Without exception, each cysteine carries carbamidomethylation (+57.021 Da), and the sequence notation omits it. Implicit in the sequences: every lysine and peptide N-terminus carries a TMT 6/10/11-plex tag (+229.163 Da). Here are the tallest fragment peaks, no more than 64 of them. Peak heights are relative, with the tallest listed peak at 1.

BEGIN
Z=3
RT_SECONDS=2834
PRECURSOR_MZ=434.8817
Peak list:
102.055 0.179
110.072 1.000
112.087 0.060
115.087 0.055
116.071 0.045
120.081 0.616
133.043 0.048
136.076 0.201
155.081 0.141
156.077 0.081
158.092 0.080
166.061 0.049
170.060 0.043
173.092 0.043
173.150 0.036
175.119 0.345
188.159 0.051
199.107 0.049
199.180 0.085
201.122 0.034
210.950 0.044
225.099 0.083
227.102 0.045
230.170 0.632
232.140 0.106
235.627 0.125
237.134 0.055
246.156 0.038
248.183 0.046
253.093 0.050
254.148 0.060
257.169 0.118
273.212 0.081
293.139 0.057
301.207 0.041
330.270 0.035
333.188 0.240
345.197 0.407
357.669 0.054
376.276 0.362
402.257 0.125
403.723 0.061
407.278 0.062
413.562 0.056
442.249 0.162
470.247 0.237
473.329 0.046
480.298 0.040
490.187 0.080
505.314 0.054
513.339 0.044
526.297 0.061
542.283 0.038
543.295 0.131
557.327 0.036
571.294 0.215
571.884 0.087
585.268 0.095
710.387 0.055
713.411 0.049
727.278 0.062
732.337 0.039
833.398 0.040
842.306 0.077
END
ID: DPEFN(+0.98)HSAR [0.99]
Chemical formula: C53[13C]4H84N15[15N]O19
Calculated monoisotopic mass: 1301.6203 Da
Precursor mass error: +2.3 ppm
Matched intensity: 63%
Bonds covered: 8 of 8
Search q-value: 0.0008
Precursor neutral mass: 1301.623 Da
What each peak is: 175.119 y_1 +R, 246.156 y_2 +A, 333.188 y_3 +S, 470.247 y_4 +H, 235.627 y_4^2+, 585.268 y_5 +N(+0.98), 293.139 y_5^2+, 732.337 y_6 +F, 345.197 b_1 +D, 442.249 b_2 +P, 571.294 b_3 +E, 158.092 y_1-NH3, 357.669 y_6-H2O^2+, 543.295 a_3, 199.107 internal PE-CO, 225.099 internal HS, 227.102 internal PE, 253.093 internal N(+0.98)H, 102.055 imm E, 110.072 imm H, 112.087 imm R-NH3, 120.081 imm F, 230.170 intact tag

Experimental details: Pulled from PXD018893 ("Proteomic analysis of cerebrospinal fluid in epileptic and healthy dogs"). Material from Canis lupus familiaris was analysed. Sample details: material: cerebrospinal fluid. Protease used: trypsin. Note that the instrument was Q Exactive Plus.